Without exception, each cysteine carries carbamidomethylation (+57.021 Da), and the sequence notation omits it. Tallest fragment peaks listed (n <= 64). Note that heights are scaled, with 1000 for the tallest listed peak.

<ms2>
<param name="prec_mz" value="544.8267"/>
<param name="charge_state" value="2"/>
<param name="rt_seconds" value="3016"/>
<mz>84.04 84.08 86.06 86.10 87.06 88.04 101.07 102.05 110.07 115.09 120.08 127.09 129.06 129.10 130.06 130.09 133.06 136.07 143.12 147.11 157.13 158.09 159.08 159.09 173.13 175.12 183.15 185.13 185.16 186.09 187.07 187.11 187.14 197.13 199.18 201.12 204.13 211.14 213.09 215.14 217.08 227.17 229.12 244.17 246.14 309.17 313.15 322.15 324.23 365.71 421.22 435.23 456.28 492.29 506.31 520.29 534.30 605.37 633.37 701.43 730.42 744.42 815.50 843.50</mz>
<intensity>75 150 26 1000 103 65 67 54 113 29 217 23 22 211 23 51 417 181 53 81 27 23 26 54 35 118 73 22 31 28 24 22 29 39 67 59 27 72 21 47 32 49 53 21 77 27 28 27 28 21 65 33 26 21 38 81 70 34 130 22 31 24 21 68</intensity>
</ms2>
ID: LPSHVVPLLN
Probability: 0.99
Mods: none | Chemical formula: C51H85N13O13 | Monoisotopic mass: 1087.6390 Da | Matched intensity: 57% | Bonds covered: 7 of 9 | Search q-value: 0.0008 | Source protein: Citrate synthase (PHATRDRAFT_30145, B7G9P5) | Protein positions: 154-163 | Protein's organism: Phaeodactylum tricornutum | Measured neutral mass: 1087.639 Da | Order not shown by the fragments: L1-P2, S3-H4
What each peak is: 86.10: Imm-L/I, 133.06: y1, 633.37: b6, 110.07: Imm-H, 87.06: Imm-N, 520.29: internal-PSHVV, 246.14: y2, 183.15: a2, 211.14: b2, 534.30: b5, 843.50: b8, 199.18: internal-LL-CO, 421.22: internal-PSHV, 229.12: y2-NH3, 227.17: internal-LL, 197.13: internal-VP, 506.31: a5, 605.37: a6, 435.23: b4, 730.42: b7, 324.23: internal-PLL, 322.15: internal-PSH, 456.28: y4, 365.71: b7^2, 815.50: a8

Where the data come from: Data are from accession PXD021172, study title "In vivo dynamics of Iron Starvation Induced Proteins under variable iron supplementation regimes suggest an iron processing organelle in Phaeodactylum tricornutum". In terms of species, the sample is from Phaeodactylum tricornutum. Sample details: material: cells. The proteins were cleaved with trypsin. Data were collected on Q Exactive Plus.